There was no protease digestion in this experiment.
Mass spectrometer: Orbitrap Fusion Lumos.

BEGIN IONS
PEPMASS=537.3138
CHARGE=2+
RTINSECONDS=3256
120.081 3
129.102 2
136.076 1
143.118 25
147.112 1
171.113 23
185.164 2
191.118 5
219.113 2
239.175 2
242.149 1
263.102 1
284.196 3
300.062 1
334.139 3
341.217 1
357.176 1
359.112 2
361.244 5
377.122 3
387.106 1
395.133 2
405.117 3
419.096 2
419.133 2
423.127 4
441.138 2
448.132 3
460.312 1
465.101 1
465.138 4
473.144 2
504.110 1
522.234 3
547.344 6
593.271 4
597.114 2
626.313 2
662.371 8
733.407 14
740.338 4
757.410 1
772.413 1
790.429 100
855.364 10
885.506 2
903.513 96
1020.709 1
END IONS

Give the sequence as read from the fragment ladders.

Since the precursor at m/z 537.3138 has charge 2+, its neutral mass is 1072.613 Da.

Start at 19.018 (water plus a proton) and follow the y series from the C-terminus:
y1 147.112: +128.094 = K
y3 361.244: +214.132 = possibly L/I + T (order not shown)
y4 460.312: +99.068 = V
y5 547.344: +87.032 = S
y6 662.371: +115.027 = D
y7 733.407: +71.036 = A
y8 790.429: +57.022 = G
y9 903.513: +113.084 = L/I
Last y ion to whole peptide (MH+): 170.11 = possibly A + V, or G + L/I (order not shown)

b series from the N-terminal end, starting value H+ (1.007):
b2 171.113: +170.106 = possibly A + V, or G + L/I (order not shown)
b3 284.196: +113.083 = L/I
b4 341.217: +57.021 = G

Result: {170.106}LGADSV{214.132}K, incomplete where a mass is shown. Each L may be isoleucine.

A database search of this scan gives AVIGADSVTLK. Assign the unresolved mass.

The gap of 170.106 is AV, calculated 170.106.
The gap of 214.132 is TL, calculated 214.132.
The whole peptide comes to 1072.613 Da, against 1072.613 measured.

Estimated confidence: 99%
Labelled peaks:
- y1, 147.112
- y3, 361.244
- y4, 460.312
- y5, 547.344
- y6, 662.371
- y7, 733.407
- y8, 790.429
- y9, 903.513
- b2, 171.113
- b3, 284.196
- b4, 341.217
- y1-18, 129.102
- y8-18, 772.413
- y9-18, 885.506
- a2, 143.118
- IGA internal, 242.149
- IGAD internal, 357.176
Another precursor seems to contribute: AFDFAAREM[Oxidation] (2+), giving b2 219.113, b3 334.139, y4 522.234, y5 593.271, y6 740.338, y7 855.364